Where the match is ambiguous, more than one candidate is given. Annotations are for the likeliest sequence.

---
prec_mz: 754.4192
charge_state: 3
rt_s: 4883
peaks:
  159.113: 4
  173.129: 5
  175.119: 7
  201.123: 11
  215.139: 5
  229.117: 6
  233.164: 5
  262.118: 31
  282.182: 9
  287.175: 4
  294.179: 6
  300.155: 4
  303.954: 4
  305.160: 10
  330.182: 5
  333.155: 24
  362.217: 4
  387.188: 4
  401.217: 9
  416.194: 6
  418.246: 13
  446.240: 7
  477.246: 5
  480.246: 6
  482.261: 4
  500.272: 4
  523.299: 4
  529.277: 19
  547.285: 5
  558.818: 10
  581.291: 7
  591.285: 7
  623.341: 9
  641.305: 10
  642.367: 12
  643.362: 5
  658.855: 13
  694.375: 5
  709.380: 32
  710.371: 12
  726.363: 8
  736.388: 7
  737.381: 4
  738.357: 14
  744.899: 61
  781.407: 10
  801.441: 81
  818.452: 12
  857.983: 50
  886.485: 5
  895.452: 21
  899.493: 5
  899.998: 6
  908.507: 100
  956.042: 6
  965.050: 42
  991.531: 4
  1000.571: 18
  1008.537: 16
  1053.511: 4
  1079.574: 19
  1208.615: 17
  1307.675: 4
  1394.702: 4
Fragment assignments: y1 = 175.119, int LT = 215.139, b3 = 262.118, a4 = 305.160, b4 = 333.155, y7-NH3(2+) = 401.217, a5 = 418.246, b5 = 446.240, y9(2+) = 523.299, b6-H2O = 529.277, b6 = 547.285, y10(2+) = 558.818, y11(2+) = 623.341, b7-H2O = 642.367, y12(2+) = 658.855, y13(2+) = 709.380, y14-NH3(2+) = 736.388, y14(2+) = 744.899, y15(2+) = 801.441, y7 = 818.452, y16(2+) = 857.983, y17-NH3(2+) = 899.998, y17(2+) = 908.507, y18-H2O(2+) = 956.042, y18(2+) = 965.050, y19(2+) = 1000.571
Possible peptides:
1) GGFALTLLATAEAARPQGLFTR	confident
Theoretical neutral mass: 2260.2328 Da; Backbone bonds with an ion: 13 of 21; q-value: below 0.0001; Precursor neutral mass: 2260.236 Da; Residues whose order the peaks leave open: G1-F3, A14-R15, P16-T21
Probable co-eluting peptide: LSVEALNSLTGEFK (2+), giving b2 = 201.123, y2 = 294.179, y4 = 480.246, b5 = 500.272, y5 = 581.291, y6 = 694.375, y7 = 781.407, y8 = 895.452, y9 = 1008.537, y10 = 1079.574, y11 = 1208.615

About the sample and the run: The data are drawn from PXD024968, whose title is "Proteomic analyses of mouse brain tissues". The biological source of the sample is Mus musculus. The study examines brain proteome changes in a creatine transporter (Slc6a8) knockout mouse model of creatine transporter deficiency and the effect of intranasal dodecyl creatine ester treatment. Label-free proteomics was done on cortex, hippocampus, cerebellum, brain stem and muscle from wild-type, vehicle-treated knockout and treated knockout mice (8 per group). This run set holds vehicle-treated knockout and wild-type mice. Proteolytic enzyme: trypsin. Spectra were acquired by HCD fragmentation; the instrument was Q Exactive HF.